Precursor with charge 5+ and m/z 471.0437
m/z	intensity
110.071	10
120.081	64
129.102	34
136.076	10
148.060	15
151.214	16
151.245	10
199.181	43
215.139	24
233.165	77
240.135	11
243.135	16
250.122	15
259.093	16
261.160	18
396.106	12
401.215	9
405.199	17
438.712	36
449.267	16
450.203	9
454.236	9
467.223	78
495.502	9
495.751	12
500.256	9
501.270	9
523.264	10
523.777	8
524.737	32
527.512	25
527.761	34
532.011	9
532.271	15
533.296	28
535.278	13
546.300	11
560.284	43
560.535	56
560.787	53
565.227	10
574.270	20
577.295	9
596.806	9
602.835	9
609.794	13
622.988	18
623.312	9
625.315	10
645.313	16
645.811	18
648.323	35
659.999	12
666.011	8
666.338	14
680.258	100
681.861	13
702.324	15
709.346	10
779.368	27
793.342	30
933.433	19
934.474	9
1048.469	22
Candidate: LLEEHAKLQAAVDGPMDKKEE
Estimated confidence: 98%
Mods: none; Formula: C101H167N27O35S; Intensity explained: 36%; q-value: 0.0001; Taxon: Homo sapiens; Residues whose order the peaks leave open: L1-E3, A6-L8, K19-E20
Annotated peaks:
148.06: y1 +E
405.20: y3 +KE
533.30: y4 +K
648.32: y5 +D
779.37: y6 +M
438.71: y7++ +P
933.43: y8 +G
467.22: y8++
1048.47: y9 +D
524.74: y9++
574.27: y10++ +V
609.79: y11++ +A
645.31: y12++ +A
709.35: y13++ +Q
577.30: y16+++ +AKL
622.99: y17+++ +H
666.01: y18+++ +E
602.84: b11++
259.09: y2-H2O
199.18: a2
501.27: int(DKKE)
110.07: H immonium
645.81: y12++ isotope

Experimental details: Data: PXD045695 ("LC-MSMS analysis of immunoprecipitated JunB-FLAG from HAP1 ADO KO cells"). Species: Homo sapiens. Recorded for this sample: strain: HAP1; material: cells; genotype: ADO knockout, transfected with JUNB-FLAG plasmid; health: chronic myelogenous leukemia derived cell line; treatment: non-targeting control siRNA; dose: 25 nM siRNA; medium: IMDM; extract: JUNB-FLAG immunoprecipitation (Flag-Trap), Arg-C digest. The spectra come from Orbitrap Eclipse, and fragmentation was by HCD.